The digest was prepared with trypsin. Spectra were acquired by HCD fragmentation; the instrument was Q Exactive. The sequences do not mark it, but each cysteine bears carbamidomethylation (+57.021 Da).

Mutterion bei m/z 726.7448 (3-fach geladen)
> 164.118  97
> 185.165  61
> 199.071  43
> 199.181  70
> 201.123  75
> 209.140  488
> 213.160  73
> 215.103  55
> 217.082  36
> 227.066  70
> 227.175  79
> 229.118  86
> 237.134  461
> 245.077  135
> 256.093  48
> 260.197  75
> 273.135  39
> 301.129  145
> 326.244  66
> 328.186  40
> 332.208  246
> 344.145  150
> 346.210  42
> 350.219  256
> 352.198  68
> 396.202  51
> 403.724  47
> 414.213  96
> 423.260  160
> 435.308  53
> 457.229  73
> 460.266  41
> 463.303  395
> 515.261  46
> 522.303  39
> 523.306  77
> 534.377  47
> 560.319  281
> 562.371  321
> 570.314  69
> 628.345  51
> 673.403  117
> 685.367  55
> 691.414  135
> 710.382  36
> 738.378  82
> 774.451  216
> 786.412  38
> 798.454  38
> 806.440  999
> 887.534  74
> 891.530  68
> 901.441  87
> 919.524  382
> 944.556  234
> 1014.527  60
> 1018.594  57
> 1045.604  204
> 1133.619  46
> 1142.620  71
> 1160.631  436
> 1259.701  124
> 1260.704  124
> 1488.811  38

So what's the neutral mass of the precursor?
2177.213 Da, which is the difference m/z − 1.00728 multiplied by 3.

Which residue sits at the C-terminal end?
K, that is, lysine.

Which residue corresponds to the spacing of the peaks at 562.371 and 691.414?
The peaks are 129.043 apart, matching glutamate (E) with residue mass 129.043.

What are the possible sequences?
HVLIVEDLVDTGLTLHYLK (0.99)

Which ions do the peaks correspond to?
internal VL-CO = 185.17, internal DT-H2O = 199.07, internal LI-CO = 199.18, internal VE-CO = 201.12, a2+ = 209.14, internal VL = 213.16, internal VD = 215.10, internal DT = 217.08, internal ED-H2O = 227.07, internal LI = 227.18, internal VE = 229.12, b2+ = 237.13, internal ED = 245.08, y2+ = 260.20, internal HY-CO = 273.14, internal HY = 301.13, internal VLI = 326.24, internal DLV = 328.19, b3-H2O+ = 332.21, internal VED = 344.15, b6++ = 346.21, b3+ = 350.22, internal TLH = 352.20, b7++ = 403.72, internal LHY = 414.21, y3+ = 423.26, a4+ = 435.31, internal IVED = 457.23, b8++ = 460.27, b4+ = 463.30, internal TLHY = 515.26, y9++ = 523.31, a5+ = 534.38, y4+ = 560.32, b5+ = 562.37, y5+ = 673.40, b6+ = 691.41, y6+ = 774.45, b7+ = 806.44, y7+ = 887.53, a8+ = 891.53, b8+ = 919.52, y8+ = 944.56, b9+ = 1018.59, y9+ = 1045.60, b10+ = 1133.62, y10-H2O+ = 1142.62, y10+ = 1160.63, y11+ = 1259.70, y11+ M+1 = 1260.70

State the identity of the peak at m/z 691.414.
The m/z 691.414 peak is b6+, meaning the first 6 residues (HVLIVE), charge 1+.

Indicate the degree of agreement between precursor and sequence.
The calculated m/z equals 726.7438; accordingly, the error equals +1.4 ppm.

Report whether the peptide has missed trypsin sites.
No missed cleavages.

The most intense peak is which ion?
The peak at m/z 806.440 belongs to b7+, i.e. the first 7 residues (HVLIVED), charge 1+.